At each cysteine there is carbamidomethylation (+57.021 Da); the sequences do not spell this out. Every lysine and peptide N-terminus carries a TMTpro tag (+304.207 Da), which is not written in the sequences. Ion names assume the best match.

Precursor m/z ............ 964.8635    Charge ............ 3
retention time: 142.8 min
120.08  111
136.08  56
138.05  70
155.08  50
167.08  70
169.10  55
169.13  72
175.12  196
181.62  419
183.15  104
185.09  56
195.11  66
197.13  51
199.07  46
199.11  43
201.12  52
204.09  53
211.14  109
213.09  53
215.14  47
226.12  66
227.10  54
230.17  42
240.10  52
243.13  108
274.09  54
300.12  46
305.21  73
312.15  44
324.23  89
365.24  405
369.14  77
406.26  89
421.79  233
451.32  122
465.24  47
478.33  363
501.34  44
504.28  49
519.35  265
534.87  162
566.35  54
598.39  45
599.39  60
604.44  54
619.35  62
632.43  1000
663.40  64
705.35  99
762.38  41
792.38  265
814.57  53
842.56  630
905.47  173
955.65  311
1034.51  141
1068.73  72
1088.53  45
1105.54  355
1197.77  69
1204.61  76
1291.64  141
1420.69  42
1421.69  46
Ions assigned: 632.43 (b3); 842.56 (b5); 1105.54 (y10); 955.65 (b6); 519.35 (b2); 792.38 (y7); 175.12 (y1); 905.47 (y8); 1034.51 (y9); 1291.64 (y12); 211.14 (int. LP); 243.13 (int. LE); 183.15 (int. LP-CO); 705.35 (y6); 406.26 (b1); 324.23 (int. LLP); 1204.61 (y11); 305.21 (intact tag); 1068.73 (b7); 1197.77 (b8); 566.35 (int. PLLLE); 604.44 (a3); 814.57 (a5); 201.12 (int. IS); 504.28 (y4); 215.14 (int. LE-CO); 1421.69 (y13 13C); 501.34 (b2-H2O); 1420.69 (y13)
Candidate: TLLPLLLESSTESVAEISSNSLER
Conf.: 99%
Other possibilities: n/a
Mods: only the fixed ones; Molecular formula: C119[13C]7H215N29[15N]2O45; Calculated monoisotopic mass: 2891.5664 Da; Error: +0.8 ppm; Intensity explained: 59%; Bond coverage: 17 of 23; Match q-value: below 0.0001; Protein: E3 ubiquitin-protein ligase UBR4 (UBR4, Q5T4S7); Location: 1313-1336; Taxon: Homo sapiens; Precursor neutral mass: 2891.569 Da; Residues whose order the peaks leave open: P4-L5, S9-T11, S19-N20, S21-E23

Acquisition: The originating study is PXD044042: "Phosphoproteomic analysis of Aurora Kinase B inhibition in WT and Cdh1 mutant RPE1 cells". Source species: Homo sapiens. Sample details: strain: RPE1; material: cells; tmt mix: wild type and Cdh1 mutant, barasertib and untreated. Cleaved with trypsin. Fragmentation: HCD; instrument: Orbitrap Eclipse.